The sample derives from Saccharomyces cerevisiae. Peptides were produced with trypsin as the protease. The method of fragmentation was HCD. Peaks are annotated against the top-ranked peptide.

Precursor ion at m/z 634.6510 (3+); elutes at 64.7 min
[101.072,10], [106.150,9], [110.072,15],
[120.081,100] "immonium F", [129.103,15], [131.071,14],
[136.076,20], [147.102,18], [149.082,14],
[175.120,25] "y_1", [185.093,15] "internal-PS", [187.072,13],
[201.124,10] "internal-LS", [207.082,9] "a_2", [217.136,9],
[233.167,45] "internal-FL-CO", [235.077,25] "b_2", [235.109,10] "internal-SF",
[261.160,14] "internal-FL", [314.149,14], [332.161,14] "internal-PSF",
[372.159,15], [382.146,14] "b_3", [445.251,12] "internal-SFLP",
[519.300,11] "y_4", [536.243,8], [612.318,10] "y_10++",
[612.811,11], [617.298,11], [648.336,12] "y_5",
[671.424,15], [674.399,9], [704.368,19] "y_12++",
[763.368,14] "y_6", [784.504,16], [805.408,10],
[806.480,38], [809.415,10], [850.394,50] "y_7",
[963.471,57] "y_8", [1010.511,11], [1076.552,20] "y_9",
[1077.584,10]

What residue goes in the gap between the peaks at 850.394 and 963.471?
The residue mass of leucine or isoleucine (L/I) is 113.084, which matches the gap of 113.077.

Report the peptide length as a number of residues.
Length: 16 residues.

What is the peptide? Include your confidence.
{"M(ox)SFLPSFILSDESKER": "secure, 99%"}